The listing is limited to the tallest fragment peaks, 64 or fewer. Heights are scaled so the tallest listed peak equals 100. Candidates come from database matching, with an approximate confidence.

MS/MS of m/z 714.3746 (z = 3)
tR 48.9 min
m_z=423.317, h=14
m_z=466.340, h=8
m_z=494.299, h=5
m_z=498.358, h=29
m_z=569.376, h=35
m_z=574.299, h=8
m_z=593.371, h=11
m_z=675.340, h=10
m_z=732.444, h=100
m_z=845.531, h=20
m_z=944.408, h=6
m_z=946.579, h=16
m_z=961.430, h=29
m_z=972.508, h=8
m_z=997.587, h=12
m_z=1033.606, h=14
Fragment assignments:
  569.376 y5
  732.444 y6
  845.531 y7
  946.579 y8
  1033.606 y9
  574.299 b5
  675.340 b6
  961.430 b9
  944.408 b9-NH3
Suggested sequence: VPIIC[+47.9847]TGNDFSTLYAPLIR (35%)

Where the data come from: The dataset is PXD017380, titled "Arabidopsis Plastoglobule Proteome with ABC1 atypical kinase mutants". Organism(s): Arabidopsis thaliana. Digestion was done with trypsin. Acquisition was done on Q Exactive.